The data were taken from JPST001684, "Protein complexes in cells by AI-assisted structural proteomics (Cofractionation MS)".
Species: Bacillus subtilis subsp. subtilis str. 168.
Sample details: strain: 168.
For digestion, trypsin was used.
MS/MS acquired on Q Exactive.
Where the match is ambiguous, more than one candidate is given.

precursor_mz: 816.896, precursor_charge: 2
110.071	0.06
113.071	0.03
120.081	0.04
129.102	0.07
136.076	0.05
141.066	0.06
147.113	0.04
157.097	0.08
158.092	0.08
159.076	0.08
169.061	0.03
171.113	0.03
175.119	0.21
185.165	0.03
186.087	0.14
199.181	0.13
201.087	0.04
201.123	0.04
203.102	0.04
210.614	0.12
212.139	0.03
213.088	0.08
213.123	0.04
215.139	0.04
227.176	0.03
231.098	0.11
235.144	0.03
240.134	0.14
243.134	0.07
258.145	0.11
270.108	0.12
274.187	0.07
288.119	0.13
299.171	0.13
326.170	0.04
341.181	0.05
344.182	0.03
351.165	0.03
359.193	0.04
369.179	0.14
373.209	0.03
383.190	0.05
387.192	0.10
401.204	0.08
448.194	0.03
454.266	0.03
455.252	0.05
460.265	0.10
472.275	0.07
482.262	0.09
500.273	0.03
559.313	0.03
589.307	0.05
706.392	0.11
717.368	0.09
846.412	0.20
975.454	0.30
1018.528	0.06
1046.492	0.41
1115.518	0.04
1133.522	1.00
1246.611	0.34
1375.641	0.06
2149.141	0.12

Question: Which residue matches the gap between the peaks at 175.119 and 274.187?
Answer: A gap of 99.068 fits valine (V), residue mass 99.068.

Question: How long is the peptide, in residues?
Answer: 14 residues.

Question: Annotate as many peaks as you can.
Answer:
175.119 y1
274.187 y2
460.265 y3
589.307 y4
717.368 y5
846.412 y6
975.454 y7
1046.492 y8
1133.522 y9
1246.611 y10
1375.641 y11
157.097 b2
258.145 b3
387.192 b4
500.273 b5
158.092 y1-NH3
1115.518 y9-H2O
240.134 b3-H2O
369.179 b4-H2O
482.262 b5-H2O
129.102 a2
359.193 a4
472.275 a5
141.066 int(GT-H2O)
159.076 int(GT)
201.087 int(AE)
201.123 int(LS)
203.102 int(TE-CO)
213.088 int(TE-H2O)
215.139 int(EL-CO)
231.098 int(TE)
243.134 int(EL)
270.108 int(GTE-H2O)
288.119 int(GTE)
326.170 int(TEL-H2O)
344.182 int(TEL)
401.204 int(GTEL)

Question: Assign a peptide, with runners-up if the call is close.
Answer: VGTELSAEEQEWVR - confident

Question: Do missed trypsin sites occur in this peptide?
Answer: Missed cleavages: none.

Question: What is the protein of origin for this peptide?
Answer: Glutamate--tRNA ligase (gltX, P22250), residues 351 to 364.

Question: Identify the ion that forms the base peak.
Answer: For m/z 1133.522, the assignment is y9: the last 9 residues (SAEEQEWVR), charge 1+.

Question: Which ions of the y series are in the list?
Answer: y1, y2, y3, y4, y5, y6, y7, y8, y9, y10 and y11.